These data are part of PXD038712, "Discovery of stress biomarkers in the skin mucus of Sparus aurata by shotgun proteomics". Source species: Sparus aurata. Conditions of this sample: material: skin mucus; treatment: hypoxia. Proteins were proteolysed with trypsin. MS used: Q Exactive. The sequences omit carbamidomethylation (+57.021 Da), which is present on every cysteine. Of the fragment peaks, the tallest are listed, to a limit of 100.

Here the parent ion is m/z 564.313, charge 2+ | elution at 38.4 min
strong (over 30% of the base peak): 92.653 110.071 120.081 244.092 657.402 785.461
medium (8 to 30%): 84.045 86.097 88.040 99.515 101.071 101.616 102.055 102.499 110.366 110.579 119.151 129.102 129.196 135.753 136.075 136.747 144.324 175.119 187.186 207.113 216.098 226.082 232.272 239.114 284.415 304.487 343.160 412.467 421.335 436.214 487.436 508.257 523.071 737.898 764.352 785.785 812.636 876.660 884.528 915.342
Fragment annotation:
mz,ion
175.119,y1
657.402,y6
785.461,y7
884.528,y8
244.092,b2
343.160,b3
226.082,b2-H2O
216.098,a2
84.045,immonium E-H2O
86.097,immonium L/I
101.071,immonium Q
102.055,immonium E
ID: NEVQGVVLNR
ID confidence: 0.90
Formula: C47H82N16O16 | Matched intensity: 34% | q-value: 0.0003 | Species: Sparus aurata | Observed mass: 1126.611 Da | Residues the ladder does not order: N1-E2, G5-N9